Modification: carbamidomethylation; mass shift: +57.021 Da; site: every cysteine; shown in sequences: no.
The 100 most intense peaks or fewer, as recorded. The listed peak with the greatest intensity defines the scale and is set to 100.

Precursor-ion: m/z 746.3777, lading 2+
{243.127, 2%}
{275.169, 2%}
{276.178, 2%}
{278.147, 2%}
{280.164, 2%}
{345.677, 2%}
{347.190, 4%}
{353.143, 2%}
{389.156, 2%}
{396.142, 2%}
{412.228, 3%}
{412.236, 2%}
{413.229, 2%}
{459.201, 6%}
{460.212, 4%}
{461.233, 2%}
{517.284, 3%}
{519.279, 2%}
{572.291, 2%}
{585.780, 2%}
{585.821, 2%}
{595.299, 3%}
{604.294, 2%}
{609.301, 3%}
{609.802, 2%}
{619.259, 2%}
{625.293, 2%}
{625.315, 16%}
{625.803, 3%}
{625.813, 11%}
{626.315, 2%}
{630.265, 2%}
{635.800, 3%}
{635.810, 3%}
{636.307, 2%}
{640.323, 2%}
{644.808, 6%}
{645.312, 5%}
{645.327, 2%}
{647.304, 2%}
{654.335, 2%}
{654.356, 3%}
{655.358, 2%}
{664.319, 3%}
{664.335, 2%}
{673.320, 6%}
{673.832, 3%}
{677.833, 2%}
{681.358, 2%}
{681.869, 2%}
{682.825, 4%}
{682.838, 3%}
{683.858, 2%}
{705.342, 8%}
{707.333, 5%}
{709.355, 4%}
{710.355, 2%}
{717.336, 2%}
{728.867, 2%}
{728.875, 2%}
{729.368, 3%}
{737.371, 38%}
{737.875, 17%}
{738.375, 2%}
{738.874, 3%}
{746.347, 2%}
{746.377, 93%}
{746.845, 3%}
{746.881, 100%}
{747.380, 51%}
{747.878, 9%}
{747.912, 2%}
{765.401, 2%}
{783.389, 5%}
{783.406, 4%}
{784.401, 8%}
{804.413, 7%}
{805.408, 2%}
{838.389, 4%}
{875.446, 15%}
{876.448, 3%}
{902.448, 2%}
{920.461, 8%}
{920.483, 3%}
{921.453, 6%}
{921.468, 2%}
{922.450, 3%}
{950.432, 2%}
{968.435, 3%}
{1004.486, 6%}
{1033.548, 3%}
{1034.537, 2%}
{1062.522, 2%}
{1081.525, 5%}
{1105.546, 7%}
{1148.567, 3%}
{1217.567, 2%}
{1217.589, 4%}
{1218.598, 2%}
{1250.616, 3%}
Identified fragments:
- y3, 275.169
- y4, 412.228
- y4 isotope, 413.229
- b4, 459.201
- y9++, 517.284
- b5, 572.291
- b10++, 609.301
- b10++ isotope, 609.802
- y11++, 625.315
- y11++ isotope, 625.813
- y11++ 2nd isotope, 626.315
- b11-H2O++, 635.810
- b11-H2O++ isotope, 636.307
- b11++, 644.808
- b11++ isotope, 645.312
- y6, 654.356
- y6 isotope, 655.358
- b12-H2O++, 664.319
- b12++, 673.320
- a6, 681.358
- y12++, 681.869
- b6, 709.355
- b6 isotope, 710.355
- precursor-H2O++, 737.371
- precursor-H2O++ isotope, 737.875
- precursor-H2O++ 2nd isotope, 738.375
- precursor++, 746.377
- precursor++ isotope, 746.881
- precursor++ 2nd isotope, 747.380
- precursor++ 3rd isotope, 747.878
- y7-H2O, 765.401
- y7, 783.406
- b7, 838.389
- y8-H2O, 902.448
- y8, 920.461
- y8 isotope, 921.468
- y9, 1033.548
- b9-H2O, 1062.522
- y10, 1148.567
- b10, 1217.589
- b10 isotope, 1218.598
Plausible peptides:
1) EITDLHEEIHAGK	0.99
Modifications: none
Elemental formula: C64H102N18O23
Mass error: +2.9 ppm
Intensity explained: 71%
Bonds covered: 11 of 12
Protein: Uncharacterized protein (NEF87_004051, A0ABY6HWK5)
Residues: 9-21
Order taken from the database: E8-I9
Probably mixed in: GETTTEAVDAATAEK/2 at m/z 747.35, with y5 519.279, b6 619.259, y7 705.342, y8 804.413, y9 875.446, y10 1004.486, y11 1105.546

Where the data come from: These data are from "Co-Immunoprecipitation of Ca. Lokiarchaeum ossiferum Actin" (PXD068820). Source species: Candidatus Lokiarchaeum ossiferum. Sample details: material: formaldehyde-crosslinked cell lysate; treatment: anti-Lokiactin antibody pull-down; extract: immunoprecipitation, on-bead digest. Proteins were digested with trypsin. Measurements were performed with timsTOF HT as the instrument.